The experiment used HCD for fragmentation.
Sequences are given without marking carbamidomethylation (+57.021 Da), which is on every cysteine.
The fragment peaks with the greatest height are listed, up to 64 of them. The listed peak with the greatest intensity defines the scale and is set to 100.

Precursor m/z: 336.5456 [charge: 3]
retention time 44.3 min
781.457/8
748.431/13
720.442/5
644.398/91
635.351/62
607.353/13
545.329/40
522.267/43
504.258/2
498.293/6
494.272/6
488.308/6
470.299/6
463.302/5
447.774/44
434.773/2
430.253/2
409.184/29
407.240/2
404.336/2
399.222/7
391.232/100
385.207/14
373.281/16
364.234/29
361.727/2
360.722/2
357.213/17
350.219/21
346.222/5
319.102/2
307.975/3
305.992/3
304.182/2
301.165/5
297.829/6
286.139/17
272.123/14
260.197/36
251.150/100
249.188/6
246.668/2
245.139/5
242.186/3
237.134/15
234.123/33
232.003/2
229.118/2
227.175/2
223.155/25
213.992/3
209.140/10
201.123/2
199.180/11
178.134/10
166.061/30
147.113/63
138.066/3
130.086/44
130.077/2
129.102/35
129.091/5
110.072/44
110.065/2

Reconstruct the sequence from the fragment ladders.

The precursor sits at m/z 336.5456 with charge 3+, so the neutral mass is 1006.615 Da.

The y ions, taken from the C-terminus, build up from water plus a proton (19.018):
y1 147.113: +128.095 = K
y2 260.197: +113.084 = L/I
y3 373.281: +113.084 = L/I
y4 488.308: +115.027 = D
y5 545.329: +57.021 = G
y6 644.398: +99.069 = V
y7 781.457: +137.059 = H
Remaining mass between the last y ion and MH+: 226.17 = perhaps L/I + L/I

The b series goes from the N-terminus, and its starting value is a proton (1.007):
b2 227.175: +226.168 = perhaps L/I + L/I
b3 364.234: +137.059 = H
b4 463.302: +99.068 = V
b6 635.351: +172.049 = maybe D + G; order not shown
b7 748.431: +113.080 = L/I
Mass difference, last b ion to MH+ minus H2O: 241.18 = maybe K + L/I; order not shown

The steps fix <gap 226.168>HVGDLLK, where a mass stands for residues that they leave open. Leu and Ile weigh the same, so both are written L.

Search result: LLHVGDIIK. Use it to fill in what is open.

226.168: LL, 226.168 by calculation
Whole peptide: calculated 1006.618 Da, measured 1006.615.

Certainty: 0.99
Assigned peaks:
251.150 internal LH
391.232 y7++
644.398 y6
147.113 y1
635.351 b6
447.774 y8++
110.072 imm H
130.086 y1-NH3
545.329 y5
260.197 y2
129.102 y1-H2O
364.234 b3
409.184 internal HVGD
223.155 internal LH-CO
350.219 internal LHV
286.139 internal GDI
373.281 y3
237.134 internal HV
385.207 internal VGDI
272.123 internal VGD
748.431 b7
607.353 a6
199.180 a2
209.140 internal HV-CO
781.457 y7
399.222 internal GDII
488.308 y4
470.299 y4-H2O
463.302 b4
346.222 b3-H2O
720.442 a7
242.186 y2-H2O
201.123 internal DI-CO
227.175 b2
229.118 internal DI
407.240 internal LHVG